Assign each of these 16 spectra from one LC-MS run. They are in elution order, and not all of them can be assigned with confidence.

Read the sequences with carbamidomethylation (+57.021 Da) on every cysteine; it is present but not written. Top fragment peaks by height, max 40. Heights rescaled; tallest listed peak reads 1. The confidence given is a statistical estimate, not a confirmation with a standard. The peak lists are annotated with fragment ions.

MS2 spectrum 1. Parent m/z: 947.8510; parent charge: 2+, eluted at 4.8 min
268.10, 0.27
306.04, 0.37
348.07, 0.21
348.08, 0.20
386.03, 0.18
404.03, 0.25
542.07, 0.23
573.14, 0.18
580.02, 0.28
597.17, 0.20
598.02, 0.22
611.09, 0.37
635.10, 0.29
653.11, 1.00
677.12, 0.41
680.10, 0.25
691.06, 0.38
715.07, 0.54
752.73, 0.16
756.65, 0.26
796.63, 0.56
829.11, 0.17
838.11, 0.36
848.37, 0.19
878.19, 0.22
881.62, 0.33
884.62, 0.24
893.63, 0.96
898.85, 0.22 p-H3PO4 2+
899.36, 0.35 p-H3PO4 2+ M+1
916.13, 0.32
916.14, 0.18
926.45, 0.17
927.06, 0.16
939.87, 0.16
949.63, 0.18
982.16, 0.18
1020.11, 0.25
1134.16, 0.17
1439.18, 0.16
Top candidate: RDTDS[+79.9663]DTQDANDSSCK - very low; alternatively RDTDSDT[+79.9663]QDANDSSCK - very low; alternatively RDT[+79.9663]DSDTQDANDSSCK - very low
Localization is not certain.

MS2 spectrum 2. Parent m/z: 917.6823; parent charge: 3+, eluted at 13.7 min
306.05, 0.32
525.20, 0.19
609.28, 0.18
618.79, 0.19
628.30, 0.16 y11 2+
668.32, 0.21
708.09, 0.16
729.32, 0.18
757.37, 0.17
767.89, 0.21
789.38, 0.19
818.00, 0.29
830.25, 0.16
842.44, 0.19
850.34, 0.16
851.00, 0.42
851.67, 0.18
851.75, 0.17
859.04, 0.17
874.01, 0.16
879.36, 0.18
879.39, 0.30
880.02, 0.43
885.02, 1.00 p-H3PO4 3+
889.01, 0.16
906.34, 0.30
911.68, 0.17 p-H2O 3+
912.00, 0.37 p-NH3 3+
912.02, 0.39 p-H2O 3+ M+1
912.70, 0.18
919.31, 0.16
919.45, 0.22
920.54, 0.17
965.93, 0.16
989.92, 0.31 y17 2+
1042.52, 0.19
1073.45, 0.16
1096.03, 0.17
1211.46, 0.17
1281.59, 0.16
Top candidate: SDGACDS[+79.9663]PSS[+79.9663]DKENSSQIAQDHQK - very low; alternatively SDGACDS[+79.9663]PS[+79.9663]SDKENSSQIAQDHQK - very low; alternatively SDGACDS[+79.9663]PSSDKENSS[+79.9663]QIAQDHQK - very low; alternatively S[+79.9663]DGACDSPSS[+79.9663]DKENSSQIAQDHQK - very low
Localization is not certain.

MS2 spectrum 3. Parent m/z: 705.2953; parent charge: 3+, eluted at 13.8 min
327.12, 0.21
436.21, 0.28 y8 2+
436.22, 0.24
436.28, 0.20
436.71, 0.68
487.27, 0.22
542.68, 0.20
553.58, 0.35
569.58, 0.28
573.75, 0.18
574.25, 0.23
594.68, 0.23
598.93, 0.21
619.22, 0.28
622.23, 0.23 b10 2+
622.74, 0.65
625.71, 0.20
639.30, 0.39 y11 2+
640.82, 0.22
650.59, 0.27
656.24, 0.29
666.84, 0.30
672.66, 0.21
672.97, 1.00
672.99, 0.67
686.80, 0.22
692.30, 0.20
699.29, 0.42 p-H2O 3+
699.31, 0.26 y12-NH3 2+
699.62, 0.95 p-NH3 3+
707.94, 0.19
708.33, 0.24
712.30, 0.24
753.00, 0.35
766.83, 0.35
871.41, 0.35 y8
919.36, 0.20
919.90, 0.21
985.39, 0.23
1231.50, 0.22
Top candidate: [-17.0265]-QEDTENHPKT[+79.9663]PESAPENK - low

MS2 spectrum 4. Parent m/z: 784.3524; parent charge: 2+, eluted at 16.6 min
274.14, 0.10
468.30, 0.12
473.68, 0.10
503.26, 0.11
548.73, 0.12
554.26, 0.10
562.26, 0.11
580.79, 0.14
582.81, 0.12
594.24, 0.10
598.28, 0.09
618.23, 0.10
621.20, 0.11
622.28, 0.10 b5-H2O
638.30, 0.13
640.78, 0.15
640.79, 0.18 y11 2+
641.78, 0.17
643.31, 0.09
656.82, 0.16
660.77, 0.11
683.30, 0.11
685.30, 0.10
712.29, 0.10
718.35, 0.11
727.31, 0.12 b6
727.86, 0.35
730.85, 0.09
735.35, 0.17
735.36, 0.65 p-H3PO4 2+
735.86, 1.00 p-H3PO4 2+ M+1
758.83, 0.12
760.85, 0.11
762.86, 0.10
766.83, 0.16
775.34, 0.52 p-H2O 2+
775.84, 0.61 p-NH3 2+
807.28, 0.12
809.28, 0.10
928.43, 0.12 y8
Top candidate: WTSQHSNT[+79.9663]QTLGK - very low; alternatively WTSQHSNTQT[+79.9663]LGK - very low; alternatively WTSQHS[+79.9663]NTQTLGK - very low; alternatively WTS[+79.9663]QHSNTQTLGK - very low
Localization is not certain.

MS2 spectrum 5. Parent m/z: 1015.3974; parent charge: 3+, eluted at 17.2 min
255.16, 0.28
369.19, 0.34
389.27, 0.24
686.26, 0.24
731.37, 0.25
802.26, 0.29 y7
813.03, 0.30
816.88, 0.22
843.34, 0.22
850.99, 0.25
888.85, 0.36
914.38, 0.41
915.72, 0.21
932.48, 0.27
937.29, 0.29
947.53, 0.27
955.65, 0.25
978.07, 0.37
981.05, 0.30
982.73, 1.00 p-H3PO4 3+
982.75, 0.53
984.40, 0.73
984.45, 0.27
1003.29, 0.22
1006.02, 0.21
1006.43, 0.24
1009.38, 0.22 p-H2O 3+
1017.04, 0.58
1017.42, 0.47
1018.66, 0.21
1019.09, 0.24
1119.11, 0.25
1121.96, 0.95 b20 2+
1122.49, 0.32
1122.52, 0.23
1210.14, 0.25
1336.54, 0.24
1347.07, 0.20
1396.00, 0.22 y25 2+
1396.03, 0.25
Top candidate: RPGTQGHLGPEKEEEES[+79.9663]DGEPEDS[+79.9663]STS - very low; alternatively RPGTQGHLGPEKEEEES[+79.9663]DGEPEDSS[+79.9663]TS - very low; alternatively RPGT[+79.9663]QGHLGPEKEEEESDGEPEDS[+79.9663]STS - very low; alternatively RPGT[+79.9663]QGHLGPEKEEEESDGEPEDSS[+79.9663]TS - very low
Localization is not certain.

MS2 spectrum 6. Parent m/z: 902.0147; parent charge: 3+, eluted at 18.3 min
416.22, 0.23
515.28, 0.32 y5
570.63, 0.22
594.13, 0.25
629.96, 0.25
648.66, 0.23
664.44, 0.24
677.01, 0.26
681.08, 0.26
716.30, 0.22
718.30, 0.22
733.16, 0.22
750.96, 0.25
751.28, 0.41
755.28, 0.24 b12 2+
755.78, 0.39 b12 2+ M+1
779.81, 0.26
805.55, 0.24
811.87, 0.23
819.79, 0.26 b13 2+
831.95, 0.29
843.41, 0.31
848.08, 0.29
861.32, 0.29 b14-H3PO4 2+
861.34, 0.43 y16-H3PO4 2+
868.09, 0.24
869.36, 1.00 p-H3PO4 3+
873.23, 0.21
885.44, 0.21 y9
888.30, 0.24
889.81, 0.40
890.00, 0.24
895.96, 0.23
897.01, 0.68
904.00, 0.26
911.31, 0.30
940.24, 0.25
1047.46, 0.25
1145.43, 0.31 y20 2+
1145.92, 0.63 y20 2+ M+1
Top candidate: REEDEPEERS[+79.9663]GDET[+79.9663]PGSEVPGDK - fairly high
Mods: phosphorylation on S10 and phosphorylation on T14; Elemental formula: C101H160N30O53P2; Share of listed intensity explained: 33%; Backbone bonds with an ion: 5 of 22; Order not shown by the fragments: R1-E3, D4-D12, P15-E18, V19-K23

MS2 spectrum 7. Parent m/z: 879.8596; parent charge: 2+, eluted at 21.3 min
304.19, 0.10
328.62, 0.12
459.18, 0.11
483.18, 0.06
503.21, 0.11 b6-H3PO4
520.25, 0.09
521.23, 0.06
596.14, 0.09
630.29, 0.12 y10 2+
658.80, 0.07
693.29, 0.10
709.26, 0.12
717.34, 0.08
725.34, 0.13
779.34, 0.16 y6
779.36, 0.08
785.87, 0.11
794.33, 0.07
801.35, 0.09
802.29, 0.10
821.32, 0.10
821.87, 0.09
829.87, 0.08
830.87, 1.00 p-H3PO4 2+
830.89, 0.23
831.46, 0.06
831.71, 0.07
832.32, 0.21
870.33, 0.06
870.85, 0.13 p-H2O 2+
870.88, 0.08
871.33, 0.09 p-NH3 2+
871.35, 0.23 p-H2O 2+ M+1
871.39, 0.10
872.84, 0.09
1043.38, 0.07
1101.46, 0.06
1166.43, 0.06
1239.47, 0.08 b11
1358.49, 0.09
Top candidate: S[+79.9663]SGSTTELHCVTDER - very low; alternatively SSGS[+79.9663]TTELHCVTDER - very low; alternatively SS[+79.9663]GSTTELHCVTDER - very low; alternatively SSGST[+79.9663]TELHCVTDER - very low
Localization is not certain.

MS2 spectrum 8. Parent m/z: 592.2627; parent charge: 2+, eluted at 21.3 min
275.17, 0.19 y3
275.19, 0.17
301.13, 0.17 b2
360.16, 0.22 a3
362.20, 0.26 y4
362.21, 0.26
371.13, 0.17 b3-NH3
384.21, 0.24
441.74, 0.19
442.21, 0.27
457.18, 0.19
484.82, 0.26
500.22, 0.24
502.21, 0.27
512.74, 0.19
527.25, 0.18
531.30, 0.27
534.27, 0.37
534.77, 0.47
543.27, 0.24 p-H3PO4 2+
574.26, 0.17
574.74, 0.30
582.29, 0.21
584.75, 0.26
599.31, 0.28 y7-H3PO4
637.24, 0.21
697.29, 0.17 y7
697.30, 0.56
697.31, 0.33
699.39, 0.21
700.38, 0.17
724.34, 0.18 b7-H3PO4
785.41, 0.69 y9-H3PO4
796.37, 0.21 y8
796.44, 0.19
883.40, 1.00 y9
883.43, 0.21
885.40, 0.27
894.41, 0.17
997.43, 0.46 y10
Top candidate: WNSVS[+79.9663]PASAGK - fairly high
Mods: phosphorylation on S5; Elemental formula: C48H75N14O19P; Share of listed intensity explained: 38%; Backbone bonds with an ion: 6 of 10; Order not shown by the fragments: S5-A7, A9-K11

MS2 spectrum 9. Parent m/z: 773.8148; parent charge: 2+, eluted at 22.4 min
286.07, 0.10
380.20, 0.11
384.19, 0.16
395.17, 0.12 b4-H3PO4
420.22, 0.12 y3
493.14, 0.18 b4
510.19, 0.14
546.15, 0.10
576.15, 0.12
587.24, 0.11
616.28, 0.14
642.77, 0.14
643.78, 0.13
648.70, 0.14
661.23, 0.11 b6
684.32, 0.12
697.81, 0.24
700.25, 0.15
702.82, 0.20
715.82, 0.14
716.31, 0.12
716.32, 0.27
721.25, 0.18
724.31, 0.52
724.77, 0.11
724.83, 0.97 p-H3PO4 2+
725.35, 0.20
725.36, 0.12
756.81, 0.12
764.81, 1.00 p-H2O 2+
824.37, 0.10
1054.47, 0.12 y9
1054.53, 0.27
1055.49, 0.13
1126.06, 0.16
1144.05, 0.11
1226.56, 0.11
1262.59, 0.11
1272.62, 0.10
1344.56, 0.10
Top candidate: HSTS[+79.9663]PASSEYSWK - medium; alternatively HS[+79.9663]TSPASSEYSWK - very low
Localization is not certain.

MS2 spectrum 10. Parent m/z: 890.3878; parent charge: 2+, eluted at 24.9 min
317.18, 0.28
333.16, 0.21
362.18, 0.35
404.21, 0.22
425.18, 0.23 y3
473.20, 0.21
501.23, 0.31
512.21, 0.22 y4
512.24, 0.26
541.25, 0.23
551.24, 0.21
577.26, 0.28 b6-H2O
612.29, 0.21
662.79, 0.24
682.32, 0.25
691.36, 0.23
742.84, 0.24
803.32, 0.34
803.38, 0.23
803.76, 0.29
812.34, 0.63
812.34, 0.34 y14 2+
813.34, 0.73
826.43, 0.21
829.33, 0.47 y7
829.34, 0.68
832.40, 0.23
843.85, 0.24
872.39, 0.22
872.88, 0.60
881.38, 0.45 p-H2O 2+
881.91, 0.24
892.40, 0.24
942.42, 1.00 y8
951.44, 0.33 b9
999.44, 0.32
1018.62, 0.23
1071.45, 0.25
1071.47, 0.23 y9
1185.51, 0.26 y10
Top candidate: GVYSSTNELTTDST[+79.9663]PK - low; alternatively GVYSSTNELTTDS[+79.9663]TPK - very low; alternatively GVYSSTNELTT[+79.9663]DSTPK - very low
Localization is not certain.

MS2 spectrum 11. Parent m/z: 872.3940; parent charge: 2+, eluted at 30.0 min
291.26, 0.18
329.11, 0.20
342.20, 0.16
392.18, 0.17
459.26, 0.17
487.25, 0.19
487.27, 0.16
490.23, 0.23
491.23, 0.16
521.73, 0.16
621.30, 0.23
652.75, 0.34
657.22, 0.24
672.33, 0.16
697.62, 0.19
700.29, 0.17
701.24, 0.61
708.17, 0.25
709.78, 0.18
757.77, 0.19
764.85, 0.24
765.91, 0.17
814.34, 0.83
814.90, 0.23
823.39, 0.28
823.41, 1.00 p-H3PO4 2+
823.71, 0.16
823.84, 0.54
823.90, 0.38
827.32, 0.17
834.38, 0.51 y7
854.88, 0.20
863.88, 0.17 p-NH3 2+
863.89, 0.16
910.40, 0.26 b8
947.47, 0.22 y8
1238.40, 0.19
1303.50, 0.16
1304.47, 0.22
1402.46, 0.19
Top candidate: RS[+79.9663]ESSGILPNTTDMR - very low; alternatively RSESS[+79.9663]GILPNTTDMR - very low; alternatively RSES[+79.9663]SGILPNTTDMR - very low
Localization is not certain.

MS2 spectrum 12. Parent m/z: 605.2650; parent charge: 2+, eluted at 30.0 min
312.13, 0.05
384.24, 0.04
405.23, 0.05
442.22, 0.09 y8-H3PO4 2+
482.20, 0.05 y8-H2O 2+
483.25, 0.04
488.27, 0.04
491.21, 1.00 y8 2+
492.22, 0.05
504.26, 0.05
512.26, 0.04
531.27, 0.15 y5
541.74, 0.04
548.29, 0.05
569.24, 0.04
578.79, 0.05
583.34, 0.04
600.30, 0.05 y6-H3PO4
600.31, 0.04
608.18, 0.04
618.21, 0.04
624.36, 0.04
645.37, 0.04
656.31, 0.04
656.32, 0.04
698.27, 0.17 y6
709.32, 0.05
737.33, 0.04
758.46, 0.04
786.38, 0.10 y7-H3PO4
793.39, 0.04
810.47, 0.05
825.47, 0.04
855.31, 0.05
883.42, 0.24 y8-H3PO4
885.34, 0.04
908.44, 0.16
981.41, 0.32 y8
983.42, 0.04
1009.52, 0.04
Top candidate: EVPWS[+79.9663]PSAEK - fairly high
Mods: phosphorylation on S5; Elemental formula: C51H77N12O20P; Share of listed intensity explained: 60%; Backbone bonds with an ion: 3 of 9; Order not shown by the fragments: E1-V2, P3-W4, P6-K10

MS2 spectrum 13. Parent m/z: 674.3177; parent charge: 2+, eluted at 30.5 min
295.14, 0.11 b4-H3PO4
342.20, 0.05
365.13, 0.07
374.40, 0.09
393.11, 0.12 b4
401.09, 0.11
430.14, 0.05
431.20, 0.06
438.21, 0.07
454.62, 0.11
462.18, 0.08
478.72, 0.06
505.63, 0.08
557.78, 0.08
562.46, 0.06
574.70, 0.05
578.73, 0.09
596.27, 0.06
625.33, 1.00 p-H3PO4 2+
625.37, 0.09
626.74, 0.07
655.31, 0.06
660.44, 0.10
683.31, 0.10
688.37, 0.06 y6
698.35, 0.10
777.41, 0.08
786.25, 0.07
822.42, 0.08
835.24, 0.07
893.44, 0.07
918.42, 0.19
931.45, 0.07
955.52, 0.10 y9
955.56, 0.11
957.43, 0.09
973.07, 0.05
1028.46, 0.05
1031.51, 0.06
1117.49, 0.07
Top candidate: GS[+79.9663]PAPAVLAEEAR - low

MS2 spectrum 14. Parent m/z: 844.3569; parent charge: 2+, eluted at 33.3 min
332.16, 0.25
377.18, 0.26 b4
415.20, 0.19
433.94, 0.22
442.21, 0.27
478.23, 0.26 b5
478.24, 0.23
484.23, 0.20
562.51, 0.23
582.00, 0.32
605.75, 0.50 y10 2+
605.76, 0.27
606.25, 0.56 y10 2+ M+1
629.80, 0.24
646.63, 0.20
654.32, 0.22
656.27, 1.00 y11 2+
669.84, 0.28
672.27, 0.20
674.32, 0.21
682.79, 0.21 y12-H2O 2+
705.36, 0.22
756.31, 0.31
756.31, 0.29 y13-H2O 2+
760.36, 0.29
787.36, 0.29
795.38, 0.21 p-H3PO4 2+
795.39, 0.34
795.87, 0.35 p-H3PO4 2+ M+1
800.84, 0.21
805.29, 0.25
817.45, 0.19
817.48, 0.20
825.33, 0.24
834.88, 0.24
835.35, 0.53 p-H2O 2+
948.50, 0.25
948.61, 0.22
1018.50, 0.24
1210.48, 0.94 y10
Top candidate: ASFATPY[+79.9663]GYAMETAK - very low; alternatively ASFATPYGY[+79.9663]AMETAK - very low
Localization is not certain.

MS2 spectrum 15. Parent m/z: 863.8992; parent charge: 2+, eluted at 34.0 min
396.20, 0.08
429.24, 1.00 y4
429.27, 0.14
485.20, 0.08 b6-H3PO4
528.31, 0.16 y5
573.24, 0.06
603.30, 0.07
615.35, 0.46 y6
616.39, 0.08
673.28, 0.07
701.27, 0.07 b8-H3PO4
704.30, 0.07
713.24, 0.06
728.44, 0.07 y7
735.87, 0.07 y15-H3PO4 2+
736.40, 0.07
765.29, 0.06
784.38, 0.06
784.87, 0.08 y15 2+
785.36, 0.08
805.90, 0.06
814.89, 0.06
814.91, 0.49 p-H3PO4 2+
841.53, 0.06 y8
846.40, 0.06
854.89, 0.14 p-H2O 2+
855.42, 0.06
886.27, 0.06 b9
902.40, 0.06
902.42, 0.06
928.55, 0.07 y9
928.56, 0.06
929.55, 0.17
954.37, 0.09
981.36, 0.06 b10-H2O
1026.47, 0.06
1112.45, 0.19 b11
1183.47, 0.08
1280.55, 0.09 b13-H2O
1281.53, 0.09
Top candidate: ASEGAS[+79.9663]SESLLSVPGQK - low; alternatively ASEGASS[+79.9663]ESLLSVPGQK - very low
Localization is not certain.

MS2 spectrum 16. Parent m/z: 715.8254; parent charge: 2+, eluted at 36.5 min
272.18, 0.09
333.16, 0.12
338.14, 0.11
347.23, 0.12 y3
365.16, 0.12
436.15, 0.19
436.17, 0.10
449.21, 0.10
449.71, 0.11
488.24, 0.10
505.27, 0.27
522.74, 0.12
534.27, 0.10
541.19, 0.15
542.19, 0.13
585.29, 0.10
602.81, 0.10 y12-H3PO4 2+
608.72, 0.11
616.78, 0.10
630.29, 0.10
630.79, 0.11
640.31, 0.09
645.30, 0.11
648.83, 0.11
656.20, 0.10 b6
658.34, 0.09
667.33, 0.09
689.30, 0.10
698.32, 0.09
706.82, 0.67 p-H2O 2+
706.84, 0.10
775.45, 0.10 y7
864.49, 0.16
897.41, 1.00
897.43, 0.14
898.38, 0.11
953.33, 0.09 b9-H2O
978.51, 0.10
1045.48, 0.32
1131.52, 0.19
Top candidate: QASS[+79.9663]DSDSILSLK - very low; alternatively QAS[+79.9663]SDSDSILSLK - very low; alternatively QASSDS[+79.9663]DSILSLK - very low
Localization is not certain.

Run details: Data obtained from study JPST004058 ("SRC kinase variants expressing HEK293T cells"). The sample comes from Homo sapiens. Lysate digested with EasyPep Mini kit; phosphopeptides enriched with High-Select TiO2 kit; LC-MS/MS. Sample conditions: strain: HEK293T; material: cell lysate; extract: TiO2 phosphopeptide enrichment. Proteins were proteolysed with trypsin.